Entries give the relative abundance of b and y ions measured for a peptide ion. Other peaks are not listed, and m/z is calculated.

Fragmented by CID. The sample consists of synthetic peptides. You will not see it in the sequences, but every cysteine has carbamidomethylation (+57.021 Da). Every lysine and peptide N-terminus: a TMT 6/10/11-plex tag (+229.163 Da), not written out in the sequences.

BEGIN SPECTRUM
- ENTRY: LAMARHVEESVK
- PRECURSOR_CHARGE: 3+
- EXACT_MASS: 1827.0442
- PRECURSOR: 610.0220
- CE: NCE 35
569.324;100 (b8++)
633.845;72 (b9++)
562.376;62 (y3)
376.276;59 (y1)
743.406;59 (y11++)
691.419;54 (y4)
386.739;44 (b5++)
820.461;44 (y5)
528.798;36 (y7++)
460.269;26 (y6++)
677.361;26 (b10++)
343.254;23 (b1)
545.332;23 (b3)
726.895;23 (b11++)
414.291;21 (b2)
707.887;21 (y10++)
919.530;21 (y6)
475.344;18 (y2)
1056.589;18 (y7)
455.268;13 (b6++)
504.802;13 (b7++)
616.369;13 (b4)
642.367;13 (y9++)
772.470;13 (b5)
188.642;3 (y1++)
END SPECTRUM

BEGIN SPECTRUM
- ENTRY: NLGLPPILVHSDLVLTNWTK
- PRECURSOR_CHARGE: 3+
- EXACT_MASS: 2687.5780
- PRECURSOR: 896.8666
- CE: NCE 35
849.511;100 (b14++)
799.977;94 (b13++)
878.493;69 (y5)
743.435;63 (b12++)
991.577;49 (y6)
627.403;46 (b4)
1146.745;32 (b9)
777.446;29 (y4)
1013.599;25 (b17++)
1090.646;22 (y7)
1106.638;21 (b18++)
376.276;20 (y1)
663.403;20 (y3)
934.592;20 (b7)
642.406;19 (b10++)
1047.676;16 (b8)
477.323;15 (y2)
685.922;15 (b11++)
956.577;15 (b16++)
1405.789;15 (y10)
1031.599;14 (y16++)
878.004;13 (y13++)
906.053;12 (b15++)
771.927;11 (y11++)
1203.730;10 (y8)
1318.757;10 (y9)
821.508;9 (b6)
1157.162;9 (b19++)
514.319;8 (b3)
703.398;6 (y10++)
457.297;5 (b2)
724.456;5 (b5)
1116.651;5 (y18++)
1542.848;5 (y11)
344.213;4 (b1)
1173.193;4 (y19++)
659.882;3 (y9++)
1088.141;3 (y17++)
602.369;2 (y8++)
1283.804;2 (b10)
1641.916;1 (y12)
END SPECTRUM

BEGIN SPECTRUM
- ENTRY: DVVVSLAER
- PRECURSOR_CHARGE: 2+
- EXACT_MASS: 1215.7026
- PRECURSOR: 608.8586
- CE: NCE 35
872.520;100 (y8)
345.197;95 (b1)
543.334;88 (b3)
1042.598;83 (b8)
773.452;79 (y7)
913.556;79 (b7)
642.402;76 (b4)
729.434;66 (b5)
444.266;60 (b2)
674.383;52 (y6)
842.518;40 (b6)
575.315;36 (y5)
175.119;18 (y1)
488.283;9 (y4)
375.199;8 (y3)
304.162;4 (y2)
244.645;1 (y4++)
END SPECTRUM